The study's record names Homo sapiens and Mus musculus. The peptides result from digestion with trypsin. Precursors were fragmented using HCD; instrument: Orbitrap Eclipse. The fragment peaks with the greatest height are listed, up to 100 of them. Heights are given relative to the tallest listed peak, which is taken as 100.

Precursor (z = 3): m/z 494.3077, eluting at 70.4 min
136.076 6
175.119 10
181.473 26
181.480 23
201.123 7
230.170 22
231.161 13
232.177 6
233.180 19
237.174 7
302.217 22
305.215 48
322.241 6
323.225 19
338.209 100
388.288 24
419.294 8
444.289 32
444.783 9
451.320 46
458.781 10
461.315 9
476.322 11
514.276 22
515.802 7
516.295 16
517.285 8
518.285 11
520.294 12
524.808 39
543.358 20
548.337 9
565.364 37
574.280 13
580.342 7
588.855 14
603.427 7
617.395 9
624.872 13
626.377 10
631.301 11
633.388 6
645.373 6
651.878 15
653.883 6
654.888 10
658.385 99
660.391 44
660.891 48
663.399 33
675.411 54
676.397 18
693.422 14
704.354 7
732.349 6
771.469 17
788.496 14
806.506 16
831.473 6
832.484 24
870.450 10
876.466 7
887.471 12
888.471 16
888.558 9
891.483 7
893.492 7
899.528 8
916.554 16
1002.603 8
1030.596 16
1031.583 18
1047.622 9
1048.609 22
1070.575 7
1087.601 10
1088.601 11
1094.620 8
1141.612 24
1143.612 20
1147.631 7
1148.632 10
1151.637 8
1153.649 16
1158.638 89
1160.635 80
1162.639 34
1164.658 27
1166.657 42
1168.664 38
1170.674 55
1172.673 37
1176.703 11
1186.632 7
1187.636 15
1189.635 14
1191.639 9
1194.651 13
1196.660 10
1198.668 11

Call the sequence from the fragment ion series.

Precursor record: m/z 494.3077 | charge 3+ | neutral mass 1479.901 Da.

Stepping through the y ions from the C-terminus, beginning from water plus a proton (19.018):
y1 451.320: +432.302 = K(+304.21)
y2 565.364: +114.044 = N
y3 693.422: +128.058 = Q
y4 806.506: +113.084 = L/I
End of the y ladder to MH+: 674.40 = a gap (residues unknown)

The b series is read from the N-terminus and starts from a proton (1.007):
b1 461.315: +460.308 = R with the terminal +304.21
b3 675.411: +214.096 = a gap, perhaps D + V
b4 788.496: +113.085 = L/I
b5 916.554: +128.058 = Q
b6 1030.596: +114.042 = N
(MH+ - H2O) less the final b ion: 432.30 = K(+304.21)

Reading, N- to C-terminus: (+304.21)-R{214.096}LQNK(+304.21) (unresolved stretches are given as masses). L stands for leucine or isoleucine, which have the same mass.

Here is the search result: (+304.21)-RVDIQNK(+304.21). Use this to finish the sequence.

214.096 Da is VD, whose residues add up to 214.095.
Whole peptide: calculated 1479.902 Da, measured 1479.901.

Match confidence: secure
Fragment annotation: 231.161 = b1^2; 305.215 = tag ion; 338.209 = b3^2; 451.320 = y1; 458.781 = b5^2; 461.315 = b1; 515.802 = b6^2; 543.358 = b2-NH3; 548.337 = y2-NH3; 565.364 = y2; 658.385 = b3-NH3; 675.411 = b3; 676.397 = y3-NH3; 693.422 = y3; 771.469 = b4-NH3; 788.496 = b4; 806.506 = y4; 888.558 = a5; 899.528 = b5-NH3; 916.554 = b5; 1002.603 = a6; 1030.596 = b6